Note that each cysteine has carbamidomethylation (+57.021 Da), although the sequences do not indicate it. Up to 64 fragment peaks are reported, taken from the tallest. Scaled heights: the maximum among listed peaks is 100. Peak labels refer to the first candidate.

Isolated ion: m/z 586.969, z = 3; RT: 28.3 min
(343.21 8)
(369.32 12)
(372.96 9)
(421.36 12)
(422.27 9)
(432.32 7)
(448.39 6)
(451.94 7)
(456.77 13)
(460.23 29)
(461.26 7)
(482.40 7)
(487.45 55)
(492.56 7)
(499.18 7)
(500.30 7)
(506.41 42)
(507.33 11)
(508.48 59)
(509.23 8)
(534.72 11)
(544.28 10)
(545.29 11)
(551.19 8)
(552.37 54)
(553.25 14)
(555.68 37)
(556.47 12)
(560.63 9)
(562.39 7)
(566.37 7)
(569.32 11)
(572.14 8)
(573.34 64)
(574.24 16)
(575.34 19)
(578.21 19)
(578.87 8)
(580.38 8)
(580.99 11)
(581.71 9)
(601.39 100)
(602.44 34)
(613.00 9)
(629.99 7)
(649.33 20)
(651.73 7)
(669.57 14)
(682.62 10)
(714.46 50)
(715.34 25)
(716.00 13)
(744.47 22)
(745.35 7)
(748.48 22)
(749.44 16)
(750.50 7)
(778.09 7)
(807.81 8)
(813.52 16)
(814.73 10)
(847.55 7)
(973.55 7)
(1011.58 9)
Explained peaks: 649.33 y5, 748.48 y6, 847.55 y7, 460.23 y8 2+, 508.48 y9 2+, 744.47 b6, 372.96 b6 2+, 421.36 b7 2+, 456.77 b8 2+, 1011.58 b9, 506.41 b9 2+, 555.68 b10 2+, 613.00 b11 2+, 669.57 b12 2+, 745.35 b6 isotope
Sequences that fit:
1. MLREDVPAVVNLCDK (99%)
Chemical formula: C74H127N21O24S2; Monoisotopic mass: 1757.8804 Da; Intensity explained: 28%; Backbone bonds with an ion: 7 of 14; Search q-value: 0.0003; Observed mass: 1757.885 Da

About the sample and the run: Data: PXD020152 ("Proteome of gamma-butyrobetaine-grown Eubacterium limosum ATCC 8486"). The specimen is from Eubacterium limosum. Sample details: strain: ATCC 8486; genome: CP019962.1; material: cells; treatment: gamma-butyrobetaine as growth substrate; dose: 50 mM; medium: defined anaerobic low salt medium. Digestion of the proteins employed trypsin. Instrument | Orbitrap Fusion. The fragment scans are low resolution (about ±0.5 m/z).